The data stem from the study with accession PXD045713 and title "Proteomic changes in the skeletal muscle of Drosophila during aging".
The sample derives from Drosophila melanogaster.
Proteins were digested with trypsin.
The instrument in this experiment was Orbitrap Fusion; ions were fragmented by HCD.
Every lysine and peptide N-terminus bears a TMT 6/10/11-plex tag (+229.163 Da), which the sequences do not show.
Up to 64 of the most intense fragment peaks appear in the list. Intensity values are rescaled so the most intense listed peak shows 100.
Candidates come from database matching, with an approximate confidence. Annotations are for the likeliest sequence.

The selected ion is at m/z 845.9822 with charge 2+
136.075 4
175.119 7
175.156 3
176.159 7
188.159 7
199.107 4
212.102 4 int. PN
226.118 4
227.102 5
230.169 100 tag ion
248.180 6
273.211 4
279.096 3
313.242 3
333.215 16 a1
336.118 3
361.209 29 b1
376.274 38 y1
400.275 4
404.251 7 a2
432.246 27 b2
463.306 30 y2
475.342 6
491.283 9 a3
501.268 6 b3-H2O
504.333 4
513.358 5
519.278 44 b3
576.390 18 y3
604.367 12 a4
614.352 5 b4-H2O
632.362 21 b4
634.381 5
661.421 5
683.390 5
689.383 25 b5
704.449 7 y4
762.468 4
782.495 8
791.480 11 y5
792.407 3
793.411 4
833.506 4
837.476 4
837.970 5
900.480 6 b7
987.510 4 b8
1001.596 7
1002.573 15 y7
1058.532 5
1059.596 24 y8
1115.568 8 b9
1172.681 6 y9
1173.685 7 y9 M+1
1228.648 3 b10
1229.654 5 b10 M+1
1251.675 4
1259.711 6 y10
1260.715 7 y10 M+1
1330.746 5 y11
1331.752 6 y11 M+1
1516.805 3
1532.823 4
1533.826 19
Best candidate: MASLGPNSQLSK (confident, 99%)
Modified residues: only the fixed ones
Chemical formula: C67[13C]8H129N17[15N]2O22S
Calculated monoisotopic mass: 1689.9489 Da
Matched intensity: 75%
Cleavages seen: 10 of 11
Measured neutral mass: 1689.950 Da
Order not fixed by the main ion series: P6-N7